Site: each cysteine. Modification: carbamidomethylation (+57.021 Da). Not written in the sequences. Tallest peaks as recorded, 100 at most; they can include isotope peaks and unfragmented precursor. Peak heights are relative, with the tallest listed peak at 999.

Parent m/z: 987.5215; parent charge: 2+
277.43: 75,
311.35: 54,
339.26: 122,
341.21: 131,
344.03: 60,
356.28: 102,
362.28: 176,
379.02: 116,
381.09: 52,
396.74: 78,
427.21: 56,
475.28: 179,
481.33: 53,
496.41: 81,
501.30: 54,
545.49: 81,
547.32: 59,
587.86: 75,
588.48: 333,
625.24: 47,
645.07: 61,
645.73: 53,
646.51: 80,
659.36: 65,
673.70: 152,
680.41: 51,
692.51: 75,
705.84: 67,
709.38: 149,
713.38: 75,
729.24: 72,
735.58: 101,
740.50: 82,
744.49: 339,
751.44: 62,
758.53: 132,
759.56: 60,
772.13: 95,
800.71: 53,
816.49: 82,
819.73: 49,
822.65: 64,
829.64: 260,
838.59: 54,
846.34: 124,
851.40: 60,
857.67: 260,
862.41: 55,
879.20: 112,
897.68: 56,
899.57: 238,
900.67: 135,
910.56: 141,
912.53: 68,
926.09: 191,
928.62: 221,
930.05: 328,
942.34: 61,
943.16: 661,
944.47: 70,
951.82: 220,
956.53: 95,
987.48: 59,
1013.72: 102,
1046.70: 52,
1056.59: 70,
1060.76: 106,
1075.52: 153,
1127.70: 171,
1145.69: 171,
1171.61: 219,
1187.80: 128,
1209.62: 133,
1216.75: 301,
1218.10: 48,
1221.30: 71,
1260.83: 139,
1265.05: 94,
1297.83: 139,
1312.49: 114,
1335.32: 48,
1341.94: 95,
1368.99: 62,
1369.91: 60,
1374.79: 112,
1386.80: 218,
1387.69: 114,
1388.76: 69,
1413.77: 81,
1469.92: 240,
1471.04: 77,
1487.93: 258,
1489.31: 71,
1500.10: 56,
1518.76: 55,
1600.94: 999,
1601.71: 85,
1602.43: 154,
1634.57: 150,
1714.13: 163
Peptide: (+42.01)-DFGLIGLAVM(+15.99)GQNLILNGA (90%)
Modified residues: acetylation on the N-terminus and oxidation on M10
Theoretical neutral mass: 1973.0292 Da
Precursor error: -0.4 ppm
Intensity explained: 41%
From protein: 6-phosphogluconate dehydrogenase, decarboxylating (SPBC660.16, P78812)
Protein positions: 8-26
Species: Schizosaccharomyces pombe
Precursor neutral mass: 1973.028 Da
Fragment matches:
b15	1600.94
b5	588.48
y12	1216.75
b8	829.64
b14	1487.93
b14-H2O	1469.92
y9	899.57
b9	928.62
y14	1386.80
b4	475.28
b3	362.28
y11	1145.69
y11-H2O	1127.70
b16	1714.13
b10	1075.52
b9-H2O	910.56
b12	1260.83
y9 isotope	900.67
b7	758.53
y14 isotope	1387.69
b13	1374.79
y4-H2O	356.28
b7-H2O	740.50
b14-H2O isotope	1471.04
b7 isotope	759.56
y10	1046.70

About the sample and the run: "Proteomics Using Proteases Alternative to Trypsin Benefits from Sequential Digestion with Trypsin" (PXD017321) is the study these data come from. The sample was sourced from Schizosaccharomyces pombe OY26. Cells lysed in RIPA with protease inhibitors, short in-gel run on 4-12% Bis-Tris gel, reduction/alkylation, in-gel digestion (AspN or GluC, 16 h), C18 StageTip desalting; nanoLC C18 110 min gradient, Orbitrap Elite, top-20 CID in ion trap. Recorded for this sample: strain: oy26; material: whole cell lysate; extract: in-gel digest with AspN. Protease: Asp-N. Run on LTQ Orbitrap Elite, fragmented with CID. Fragment tolerance: 0.5 m/z.